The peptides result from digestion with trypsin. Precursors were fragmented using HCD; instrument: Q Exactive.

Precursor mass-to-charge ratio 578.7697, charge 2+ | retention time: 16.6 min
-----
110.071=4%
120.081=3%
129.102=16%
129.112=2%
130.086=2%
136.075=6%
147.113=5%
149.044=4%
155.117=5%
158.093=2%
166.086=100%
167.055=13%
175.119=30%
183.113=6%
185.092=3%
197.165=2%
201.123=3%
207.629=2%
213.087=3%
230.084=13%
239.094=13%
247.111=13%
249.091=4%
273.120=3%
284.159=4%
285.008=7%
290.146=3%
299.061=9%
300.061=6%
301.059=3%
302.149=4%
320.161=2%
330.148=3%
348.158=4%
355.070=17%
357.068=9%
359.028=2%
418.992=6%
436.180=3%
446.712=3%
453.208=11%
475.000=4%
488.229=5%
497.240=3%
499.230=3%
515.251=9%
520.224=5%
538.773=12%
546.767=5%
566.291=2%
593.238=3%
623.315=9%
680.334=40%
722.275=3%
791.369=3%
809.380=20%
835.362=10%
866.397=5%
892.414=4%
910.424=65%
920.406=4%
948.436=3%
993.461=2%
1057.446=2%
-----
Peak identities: 175.119 is y1 +R; 290.146 is y2 +D; 453.208 is y3 +Y; 566.291 is y4 +I; 623.315 is y5 +G; 680.334 is y6 +G; 809.380 is y7 +E; 910.424 is y8 +T; 247.111 is b2 +VM[+15.9949]; 348.158 is b3 +T; 158.093 is y1-17; 273.120 is y2-17; 436.180 is y3-17; 791.369 is y7-18; 892.414 is y8-18; 446.712 is y8-18(2+); 993.461 is y9-64; 520.224 is y9-18(2+); 183.113 is b2-64; 284.159 is b3-64; 330.148 is b3-18; 320.161 is a3; 546.767 is precursor-64(2+); 249.091 is int M[+15.9949]T; 129.112 is R immonium; 136.075 is Y immonium
Candidate sequences: {"VM[+15.9949]TEGGIYDR": 0.99}
Bond coverage: 8 of 9 | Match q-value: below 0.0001 | Observed mass: 1155.525 Da | Order not fixed by the main ion series: V1-M2